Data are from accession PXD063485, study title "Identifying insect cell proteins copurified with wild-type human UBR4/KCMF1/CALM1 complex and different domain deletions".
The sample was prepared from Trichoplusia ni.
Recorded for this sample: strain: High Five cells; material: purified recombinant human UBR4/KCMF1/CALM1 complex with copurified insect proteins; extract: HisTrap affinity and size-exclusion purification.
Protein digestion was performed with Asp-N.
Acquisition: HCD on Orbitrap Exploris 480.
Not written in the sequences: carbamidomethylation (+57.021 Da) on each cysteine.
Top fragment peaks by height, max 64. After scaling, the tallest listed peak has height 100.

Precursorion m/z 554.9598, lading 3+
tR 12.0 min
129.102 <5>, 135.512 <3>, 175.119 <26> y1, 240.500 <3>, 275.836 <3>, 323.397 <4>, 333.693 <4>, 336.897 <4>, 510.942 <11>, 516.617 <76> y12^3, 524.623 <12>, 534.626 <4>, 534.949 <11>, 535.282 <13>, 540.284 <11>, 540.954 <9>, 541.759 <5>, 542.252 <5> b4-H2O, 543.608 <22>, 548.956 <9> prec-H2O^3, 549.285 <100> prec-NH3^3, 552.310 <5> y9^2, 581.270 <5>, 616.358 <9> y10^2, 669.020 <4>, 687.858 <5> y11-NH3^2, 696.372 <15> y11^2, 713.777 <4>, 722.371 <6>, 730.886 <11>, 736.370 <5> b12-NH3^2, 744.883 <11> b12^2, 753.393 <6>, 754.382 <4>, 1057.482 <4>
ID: DRCKVCQGRKTVR, very likely, 90%
Modified residues: only the fixed ones
Molecular formula: C65H119N27O20S2
Calculated mass: 1661.8566 Da
Precursor mass error: +0.6 ppm
Bond coverage: 5 of 12
Measured neutral mass: 1661.858 Da